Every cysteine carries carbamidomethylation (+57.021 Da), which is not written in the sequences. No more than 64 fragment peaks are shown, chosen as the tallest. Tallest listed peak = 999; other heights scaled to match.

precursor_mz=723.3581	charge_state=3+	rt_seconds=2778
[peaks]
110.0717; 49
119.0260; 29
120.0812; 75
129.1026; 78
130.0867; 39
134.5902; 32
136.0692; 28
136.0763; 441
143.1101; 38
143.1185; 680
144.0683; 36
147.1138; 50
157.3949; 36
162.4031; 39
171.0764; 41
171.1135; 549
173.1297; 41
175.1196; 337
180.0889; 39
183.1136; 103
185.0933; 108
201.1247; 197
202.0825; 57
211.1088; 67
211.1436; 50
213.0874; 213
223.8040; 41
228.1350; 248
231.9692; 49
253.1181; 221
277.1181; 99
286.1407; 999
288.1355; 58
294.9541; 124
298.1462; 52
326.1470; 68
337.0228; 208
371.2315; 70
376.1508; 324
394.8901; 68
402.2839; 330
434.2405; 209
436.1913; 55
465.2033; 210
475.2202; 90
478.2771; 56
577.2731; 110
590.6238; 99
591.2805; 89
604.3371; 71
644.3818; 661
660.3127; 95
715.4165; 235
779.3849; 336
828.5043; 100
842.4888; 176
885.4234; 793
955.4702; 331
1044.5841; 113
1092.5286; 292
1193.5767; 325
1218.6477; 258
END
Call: GLDLPDGGHLTHGYMSDVKR - 99%
Elemental formula: C93H146N28O30S | Explained intensity: 54% | Backbone bonds with an ion: 10 of 19 | Protein's organism: Homo sapiens | Observed mass: 2167.052 Da
Assigned peaks: imm. H 110.0717 | imm. Y 136.0763 | a2 143.1185 | b2 171.1135 | y1 175.1196 | int PD-CO 185.0933 | int LP 211.1436 | int PD 213.0874 | b3 286.1407 | y3 402.2839 | int PDGGHL 577.2731 | y5 604.3371 | y14++ 779.3849 | y16++ 885.4234 | y8 955.4702 | y9 1092.5286 | y10 1193.5767

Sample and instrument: In terms of species, the sample is from Homo sapiens. Fragmentation technique: HCD.